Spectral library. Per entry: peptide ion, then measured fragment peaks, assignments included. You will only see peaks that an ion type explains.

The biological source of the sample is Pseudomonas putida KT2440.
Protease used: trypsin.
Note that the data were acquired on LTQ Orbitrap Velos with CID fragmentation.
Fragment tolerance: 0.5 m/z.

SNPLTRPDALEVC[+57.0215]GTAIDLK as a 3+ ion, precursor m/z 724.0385
260.3	75	y2
375.4	99	y3
439.5	92	y8^2
533.6	75	b10^2
559.4	109	y5
597.7	143	b11^2
638.6	118	b12-H2O^2
642.4	89	y6-H2O
647.6	303	b12^2
657.3	999	y18^3
660.5	156	y6
669.5	135	b6
670.5	65	b6 13C
751.5	103	y14^2
806.6	51	b15^2
877.5	443	y8
878.5	224	y8 13C
898.7	123	b17^2
936.7	87	y17^2
956.2	104	b18^2
976.5	234	y9
977.5	109	y9 13C
985.3	961	y18^2
1012.6	120	b19^2
1194.6	72	b11
Match confidence: 0.98

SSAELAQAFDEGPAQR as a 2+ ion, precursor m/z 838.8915
471.3	615	y4
472.3	129	y4 13C
488.3	93	b5
528.3	756	y5
529.3	185	y5 13C
541.3	206	b6-H2O
559.3	193	b6
639.4	116	y6-H2O
657.4	559	y6
658.5	116	y6 13C
670.3	161	b7-NH3
687.4	140	b7
740.4	175	b8-H2O
758.4	450	b8
759.4	147	b8 13C
772.4	905	y7
773.4	258	y7 13C
901.5	123	y8-H2O
905.5	303	b9
906.5	115	b9 13C
919.5	965	y8
920.5	447	y8 13C
990.5	999	y9
991.4	445	y9 13C
1020.5	310	b10
1021.5	171	b10 13C
1101.5	230	y10-NH3
1102.4	106	y10-NH3 13C
1118.5	783	y10
1119.5	208	y10 13C
1149.5	383	b11
1150.6	167	b11 13C
1189.6	584	y11
1190.5	231	y11 13C
1206.6	247	b12
1207.5	139	b12 13C
1302.7	96	y12
Match confidence: 0.99

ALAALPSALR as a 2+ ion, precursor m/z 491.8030
185.2	68	b2
256.3	97	b3
327.3	144	b4
440.4	466	b5
441.4	69	b5 13C
446.3	48	y4
543.3	999	y5
544.3	202	y5 13C
656.4	179	y6
657.4	41	y6 13C
727.5	87	y7
728.4	32	y7 13C
798.5	214	y8
799.5	62	y8 13C
Match confidence: 0.99